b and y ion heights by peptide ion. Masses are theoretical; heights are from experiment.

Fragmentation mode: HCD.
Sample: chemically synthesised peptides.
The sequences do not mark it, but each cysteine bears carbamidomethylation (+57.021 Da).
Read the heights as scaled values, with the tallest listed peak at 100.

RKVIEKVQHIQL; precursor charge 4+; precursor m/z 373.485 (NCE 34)
132.102 34 y1+
143.105 2 b2++
192.640 6 b3++
249.182 7 b4++
260.160 1 y2+
285.203 22 b2+
313.703 3 b5++
373.245 1 y3+
373.565 46 b9+++
377.750 5 b6++
384.272 20 b3+
411.259 5 b10+++
427.285 5 b7++
433.266 4 y7++
491.314 5 b8++
497.356 7 b4+
559.843 100 b9++
616.385 5 b10++
626.398 11 b5+
737.430 1 y6+
754.493 4 b6+
853.562 3 b7+
981.620 4 b8+

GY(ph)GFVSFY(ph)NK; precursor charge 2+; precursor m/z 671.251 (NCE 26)
147.113 22 y1+
301.058 20 b2+
358.080 18 b3+
504.185 11 y3+
505.148 38 b4+
521.226 23 y8++
604.217 35 b5+
651.254 9 y4+
738.286 100 y5+
837.354 39 y6+
1041.444 39 y8+

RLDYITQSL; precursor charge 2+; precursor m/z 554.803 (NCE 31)
132.102 37 y1+
219.134 61 y2+
381.711 11 b6++
385.219 24 b3+
489.256 5 b8++
548.283 77 b4+
661.367 100 b5+
762.414 47 b6+
890.473 66 b7+
977.505 16 b8+

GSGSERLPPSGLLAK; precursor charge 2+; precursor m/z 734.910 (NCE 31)
147.113 67 y1+
218.150 90 y2+
331.234 35 y3+
392.701 4 b8++
444.318 9 y4+
501.340 9 y5+
513.254 41 b11++
526.335 12 y10++
569.796 76 b12++
574.258 20 b6+
626.338 43 b13++
634.372 8 y12++
661.857 22 b14++
662.883 4 y13++
685.424 10 y7+
687.342 41 b7+
706.399 10 y14++
782.477 53 y8+
784.395 7 b8+
881.448 5 b9+
895.561 6 y9+
1025.501 59 b11+
1138.585 100 b12+
1251.669 66 b13+
1322.706 40 b14+

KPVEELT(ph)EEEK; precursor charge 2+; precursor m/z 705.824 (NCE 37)
147.113 100 y1+
226.155 67 b2+
276.155 94 y2+
325.223 53 b3+
405.198 31 y3+
454.266 27 b4+
534.241 49 y4+
583.309 35 b5+
641.776 8 y10++
696.393 43 b6+
1006.449 14 b8+
1282.545 10 y10+

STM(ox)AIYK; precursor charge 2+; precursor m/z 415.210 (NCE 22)
147.113 24 y1+
189.087 41 b2+
310.176 30 y2+
321.170 10 y5++
336.122 4 b3+
371.694 31 y6++
407.159 14 b4+
423.260 11 y3+
494.297 34 y4+
520.244 6 b5+
641.333 100 y5+
683.307 3 b6+
742.380 10 y6+

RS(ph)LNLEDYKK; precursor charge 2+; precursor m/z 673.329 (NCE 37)
147.113 100 y1+
275.208 91 y2+
324.107 24 b2+
438.271 89 y3+
551.234 36 b4+
553.298 23 y4+
664.318 40 b5+
682.341 8 y5+
795.425 6 y6+
908.387 92 b7+
1022.552 8 y8+
1071.451 17 b8+

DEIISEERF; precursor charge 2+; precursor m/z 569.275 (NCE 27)
166.086 11 y1+
245.077 80 b2+
322.187 4 y2+
358.161 41 b3+
390.698 1 y6++
447.240 2 y7++
451.230 10 y3+
471.245 3 b4+
580.273 12 y4+
667.305 100 y5+
780.389 92 y6+
893.473 29 y7+
972.463 2 b8+

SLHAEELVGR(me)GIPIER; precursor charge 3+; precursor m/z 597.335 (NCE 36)
175.119 19 y1+
201.123 3 b2+
338.182 15 b3+
409.219 2 b4+
456.275 2 y8++
505.809 2 y9++
514.298 9 y4+
538.262 2 b5+
562.351 8 y10++
582.312 1 b11++
626.872 13 y11++
627.382 8 y5+
638.854 1 b12++
684.404 7 y6+
691.394 43 y12++
726.912 100 y13++
795.442 28 y14++

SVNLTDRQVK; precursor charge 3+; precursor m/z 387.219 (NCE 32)
147.113 35 y1+
187.108 25 b2+
246.181 7 y2+
265.674 7 y4++
301.151 3 b3+
323.188 1 y5++
373.711 22 y6++
430.253 30 y7++
487.275 39 y8++
530.341 23 y4+
536.809 3 y9++
645.368 23 y5+
746.416 100 y6+
859.500 11 y7+
973.543 2 y8+

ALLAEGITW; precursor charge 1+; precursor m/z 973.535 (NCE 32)
185.128 68 b2+
205.097 12 y1+
298.213 93 b3+
306.145 81 y2+
369.250 34 b4+
498.292 15 b5+
555.314 100 b6+
605.293 6 y5+
668.398 14 b7+
769.445 10 b8+

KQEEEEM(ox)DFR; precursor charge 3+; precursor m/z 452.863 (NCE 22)
175.119 10 y1+
219.111 1 y3++
257.161 8 b2+
292.628 32 y4++
322.187 45 y2+
322.648 5 b5++
357.150 14 y5++
386.203 17 b3+
387.169 6 b6++
421.671 3 y6++
437.214 100 y3+
460.687 7 b7++
486.192 3 y7++
515.246 28 b4+
518.200 2 b8++
550.714 1 y8++
584.250 63 y4+
644.289 45 b5+
713.292 15 y5+
773.331 21 b6+
842.335 2 y6+